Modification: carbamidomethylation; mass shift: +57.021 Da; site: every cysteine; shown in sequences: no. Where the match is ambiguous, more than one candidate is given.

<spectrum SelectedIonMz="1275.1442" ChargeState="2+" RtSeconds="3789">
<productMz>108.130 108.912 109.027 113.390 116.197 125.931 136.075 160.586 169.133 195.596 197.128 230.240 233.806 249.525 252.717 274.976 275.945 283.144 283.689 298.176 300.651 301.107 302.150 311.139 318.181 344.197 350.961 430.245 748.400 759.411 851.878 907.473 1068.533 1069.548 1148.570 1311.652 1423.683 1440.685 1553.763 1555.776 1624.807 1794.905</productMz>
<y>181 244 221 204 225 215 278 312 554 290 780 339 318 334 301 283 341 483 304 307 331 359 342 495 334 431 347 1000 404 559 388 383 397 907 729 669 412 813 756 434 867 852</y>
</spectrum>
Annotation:
- 136.075: imm(Y)
- 169.133: int(PV-CO)
- 197.128: int(PV)
- 283.144: a2
- 298.176: int(TPV)
- 311.139: b2
- 318.181: int(FGL)
- 344.197: int(PVF)
- 430.245: y3
- 759.411: y6
- 907.473: b8-H2O
- 1069.548: y8
- 1311.652: y11
- 1440.685: y12
- 1553.763: y13
- 1624.807: y14
- 1794.905: y16
Putative peptide: YFTPVFGLAIEGNAYFSNKPWK [fairly confident, 90%]
PTMs: none; Formula: C125H173N27O31; Share of listed intensity explained: 56%; Cleavages seen: 9 of 21; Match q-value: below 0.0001; Residues the ladder does not order: Y1-F2, T3-F6, G7-L8, G12-A14, Y15-F16, S17-K19, P20-K22

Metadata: In terms of species, the sample is from Prevotella intermedia ATCC 25611 = DSM 20706. The sample: strain: ATCC 25611. Proteolysis: trypsin. MS instrument: Orbitrap Fusion Lumos.